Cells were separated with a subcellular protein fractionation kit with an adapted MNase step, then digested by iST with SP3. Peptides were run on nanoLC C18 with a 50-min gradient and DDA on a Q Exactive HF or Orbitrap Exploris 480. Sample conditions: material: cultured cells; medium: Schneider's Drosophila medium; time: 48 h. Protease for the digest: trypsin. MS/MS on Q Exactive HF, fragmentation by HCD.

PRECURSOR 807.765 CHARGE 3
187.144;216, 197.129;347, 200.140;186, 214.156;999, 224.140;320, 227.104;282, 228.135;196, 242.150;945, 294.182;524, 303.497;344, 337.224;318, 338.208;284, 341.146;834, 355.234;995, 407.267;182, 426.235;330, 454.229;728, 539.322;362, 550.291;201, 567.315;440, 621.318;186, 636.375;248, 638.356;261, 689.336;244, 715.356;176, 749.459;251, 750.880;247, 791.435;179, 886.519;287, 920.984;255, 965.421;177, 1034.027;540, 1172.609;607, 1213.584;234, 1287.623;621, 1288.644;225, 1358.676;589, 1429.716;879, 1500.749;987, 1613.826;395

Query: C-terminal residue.
Lysine (K).

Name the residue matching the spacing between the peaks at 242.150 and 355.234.
The step is 113.084; leucine or isoleucine (L/I) has residue mass 113.084 and matches it.

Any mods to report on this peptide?
The answer is no.

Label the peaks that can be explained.
m/z 214.156: a2
m/z 355.234: b3
m/z 1500.749: y14
m/z 242.150: b2
m/z 1429.716: y13
m/z 341.146: internal-PEN
m/z 454.229: internal-LPEN
m/z 1287.623: y11
m/z 1172.609: y10
m/z 1358.676: y12
m/z 1034.027: y19++
m/z 294.182: y2
m/z 567.315: internal-PENLL
m/z 1613.826: y15
m/z 224.140: b2-H2O
m/z 337.224: b3-H2O
m/z 886.519: y7
m/z 338.208: b3-NH3
m/z 227.104: internal-PE
m/z 638.356: internal-PENLLA
m/z 920.984: y17++
m/z 749.459: y6
m/z 636.375: y5
m/z 750.880: y14++
m/z 228.135: internal-NL
m/z 200.140: internal-NL-CO
m/z 407.267: y3
m/z 791.435: b7-NH3
m/z 715.356: y13++

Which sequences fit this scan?
QLLPENLLAAADGNDHIQTIFK
Probability correct: 99%